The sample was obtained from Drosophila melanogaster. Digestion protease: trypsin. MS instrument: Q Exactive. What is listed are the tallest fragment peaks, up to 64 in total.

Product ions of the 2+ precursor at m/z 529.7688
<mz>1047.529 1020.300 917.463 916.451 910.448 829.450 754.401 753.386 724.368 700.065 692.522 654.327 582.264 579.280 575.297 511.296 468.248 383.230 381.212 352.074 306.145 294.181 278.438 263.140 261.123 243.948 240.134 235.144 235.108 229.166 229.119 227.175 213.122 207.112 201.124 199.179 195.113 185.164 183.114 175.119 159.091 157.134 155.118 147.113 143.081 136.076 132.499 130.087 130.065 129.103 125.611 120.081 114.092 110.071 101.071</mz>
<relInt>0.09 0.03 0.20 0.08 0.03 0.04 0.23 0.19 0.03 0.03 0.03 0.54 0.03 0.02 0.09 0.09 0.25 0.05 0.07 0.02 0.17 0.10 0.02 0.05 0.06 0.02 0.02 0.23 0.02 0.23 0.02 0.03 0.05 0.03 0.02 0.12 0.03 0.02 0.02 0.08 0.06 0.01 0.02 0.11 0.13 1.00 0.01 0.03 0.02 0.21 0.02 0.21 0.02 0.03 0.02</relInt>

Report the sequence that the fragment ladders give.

The neutral mass is 1057.523 Da for the 2+ precursor at m/z 529.7688.

Reading from the C-terminal end, the y series starts at water plus a proton (19.018):
y1 147.113: +128.095 = K
y2 294.181: +147.068 = F
y3 381.212: +87.031 = S
y4 468.248: +87.036 = S
y5 654.327: +186.079 = W
y6 753.386: +99.059 = V
y7 916.451: +163.065 = Y
Last y -> MH+ (whole peptide): 142.08 = perhaps A + A

b ladder as read from the N-terminus, with a proton (1.007) as the base:
b2 143.081: +142.074 = perhaps A + A
b3 306.145: +163.064 = Y

Combined: [142.074 Da]YVWSSFK. These steps give only the mass of each gap.

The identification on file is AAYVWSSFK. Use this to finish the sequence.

AA weighs 142.074, for the gap of 142.074.
Calculated mass 1057.523 Da; observed 1057.523 Da.

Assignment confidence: high
Annotation: 147.113 y1, 294.181 y2, 381.212 y3, 468.248 y4, 654.327 y5, 753.386 y6, 916.451 y7, 143.081 b2, 306.145 b3, 129.103 y1-H2O, 130.087 y1-NH3, 207.112 internal-AY-CO, 235.108 internal-AY, 235.144 internal-YV-CO, 263.140 internal-YV, 120.081 Imm-F, 136.076 Imm-Y, 159.091 Imm-W